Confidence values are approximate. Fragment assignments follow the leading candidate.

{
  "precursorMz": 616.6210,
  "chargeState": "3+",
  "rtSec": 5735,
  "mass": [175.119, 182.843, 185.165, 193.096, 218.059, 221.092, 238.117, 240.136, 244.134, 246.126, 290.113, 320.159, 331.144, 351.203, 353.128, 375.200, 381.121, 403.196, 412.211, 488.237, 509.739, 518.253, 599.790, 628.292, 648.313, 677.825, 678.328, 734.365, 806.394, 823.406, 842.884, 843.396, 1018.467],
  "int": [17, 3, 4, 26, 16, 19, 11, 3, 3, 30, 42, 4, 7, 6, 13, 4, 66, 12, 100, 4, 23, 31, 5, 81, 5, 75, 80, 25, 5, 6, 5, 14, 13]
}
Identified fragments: y_1 +R = 175.12, y_7 = 823.41, y_7 2+ = 412.21, y_9 2+ +PD = 518.25, y_10 2+ +Y = 599.79, y_11 2+ +G = 628.29, y_12 2+ +V = 677.83, y_13 2+ +I = 734.37, y_15 2+ +GC[Carbamidomethyl] = 842.88, b_2 +YG = 221.09, b_3 +C[Carbamidomethyl] = 381.12, y_5-NH3 = 648.31, y_7-NH3 = 806.39, y_9-NH3 = 1018.47, y_9-NH3 2+ = 509.74, a_2 = 193.10, a_3 = 353.13, internal-GC[Carbamidomethyl] = 218.06, internal-VGY = 320.16, internal-GC[Carbamidomethyl]I = 331.14, y_12 2+ 13C = 678.33
Sequence: YGC[Carbamidomethyl]IVGYPDGTYRGNR
Chance of being right: 0.99
PTMs: carbamidomethylation on C3
Chemical formula: C80H118N24O25S
Monoisotopic mass: 1846.8421 Da
Bond coverage: 9 of 15
Observed mass: 1846.841 Da

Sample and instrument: Sample details: organism: Trichodesmium; material: colonies of mixed morphology; setting: open ocean surface, subtropical Atlantic; extract: SDS protein extract, tryptic digest. Protease for the digest: trypsin. Spectrometer: Q Exactive HF.